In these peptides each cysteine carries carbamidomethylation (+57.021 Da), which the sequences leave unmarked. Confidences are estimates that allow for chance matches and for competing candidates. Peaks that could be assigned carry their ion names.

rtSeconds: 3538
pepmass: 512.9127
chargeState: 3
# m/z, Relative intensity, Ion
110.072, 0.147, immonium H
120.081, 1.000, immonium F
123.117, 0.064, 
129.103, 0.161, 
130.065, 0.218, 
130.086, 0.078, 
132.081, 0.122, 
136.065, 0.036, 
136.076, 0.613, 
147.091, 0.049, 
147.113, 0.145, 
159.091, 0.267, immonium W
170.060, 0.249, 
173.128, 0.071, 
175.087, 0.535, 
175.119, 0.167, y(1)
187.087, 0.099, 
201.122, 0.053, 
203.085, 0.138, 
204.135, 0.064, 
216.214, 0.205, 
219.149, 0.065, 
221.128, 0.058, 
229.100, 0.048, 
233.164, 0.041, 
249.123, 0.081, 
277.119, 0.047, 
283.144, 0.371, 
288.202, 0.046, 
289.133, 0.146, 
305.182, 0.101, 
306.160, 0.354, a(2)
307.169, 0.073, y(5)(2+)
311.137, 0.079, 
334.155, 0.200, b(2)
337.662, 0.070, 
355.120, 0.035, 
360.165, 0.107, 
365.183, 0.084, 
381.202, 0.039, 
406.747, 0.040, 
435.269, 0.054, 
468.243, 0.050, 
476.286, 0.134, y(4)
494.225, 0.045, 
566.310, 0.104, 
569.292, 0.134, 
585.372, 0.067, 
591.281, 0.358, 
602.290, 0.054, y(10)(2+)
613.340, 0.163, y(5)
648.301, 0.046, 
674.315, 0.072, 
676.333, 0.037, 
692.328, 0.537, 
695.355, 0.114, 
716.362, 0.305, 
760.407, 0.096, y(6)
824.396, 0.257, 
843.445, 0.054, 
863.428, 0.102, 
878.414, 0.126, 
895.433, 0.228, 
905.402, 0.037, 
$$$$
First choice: WFEENAFHTTVR [90%]
Modified residues: none
Monoisotopic mass: 1535.7157 Da
Precursor error: +0.4 ppm
Intensity explained: 27%
Bonds covered: 5 of 11
Precursor neutral mass: 1535.716 Da
Residues whose order the peaks leave open: W1-F2, E3-A6, T9-V11

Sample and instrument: Enzymatic digestion was performed using trypsin. The spectra come from Q Exactive HF-X, and fragmentation was by HCD.